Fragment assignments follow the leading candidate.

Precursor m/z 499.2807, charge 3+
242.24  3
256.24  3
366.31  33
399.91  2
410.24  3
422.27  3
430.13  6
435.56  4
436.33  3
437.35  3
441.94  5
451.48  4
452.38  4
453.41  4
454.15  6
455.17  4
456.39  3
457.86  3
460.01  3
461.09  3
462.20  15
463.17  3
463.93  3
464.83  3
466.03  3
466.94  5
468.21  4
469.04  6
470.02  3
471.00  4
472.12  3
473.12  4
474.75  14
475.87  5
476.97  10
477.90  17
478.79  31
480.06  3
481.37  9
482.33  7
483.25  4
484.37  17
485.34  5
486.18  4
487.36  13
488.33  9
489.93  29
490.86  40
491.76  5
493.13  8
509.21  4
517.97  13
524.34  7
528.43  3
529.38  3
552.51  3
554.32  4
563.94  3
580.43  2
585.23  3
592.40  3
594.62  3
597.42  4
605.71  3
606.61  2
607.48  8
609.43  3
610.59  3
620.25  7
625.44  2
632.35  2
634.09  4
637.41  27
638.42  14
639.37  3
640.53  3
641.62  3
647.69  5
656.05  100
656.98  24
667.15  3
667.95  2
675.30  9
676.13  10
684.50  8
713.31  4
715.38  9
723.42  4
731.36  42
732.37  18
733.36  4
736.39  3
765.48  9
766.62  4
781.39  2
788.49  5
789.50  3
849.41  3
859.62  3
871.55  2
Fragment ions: y3 (462.20), y6 (731.36), y6 2+ (366.31), y12 2+ (656.05), b5 (524.34), b6 (637.41), b7 (765.48), b10 2+ (517.97), b12 2+ (675.30), y8-H2O 2+ (477.90), y3 isotope (463.17), b6 isotope (638.42), y6 isotope (732.37), b7 isotope (766.62)
Matches:
- (cam)-KPAAVLKPGDWEK, medium, 65%
Neutral mass: 1494.820 Da

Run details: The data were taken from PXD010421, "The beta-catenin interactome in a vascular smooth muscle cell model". This sample is of Rattus norvegicus origin. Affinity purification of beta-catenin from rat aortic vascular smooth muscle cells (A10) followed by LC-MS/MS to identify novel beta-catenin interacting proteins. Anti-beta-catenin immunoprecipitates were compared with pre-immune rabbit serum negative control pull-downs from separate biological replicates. The sample: strain: A10 (ATCC CRL-1476); material: aortic vascular smooth muscle cells; medium: high glucose DMEM with 10% fetal bovine serum; treatment: rabbit serum control pull-down; extract: immunoprecipitate eluate. Digest: trypsin. MS instrument: LTQ Orbitrap Elite | fragmentation: CID. Fragments were measured at unit resolution, so match them within 0.5 m/z.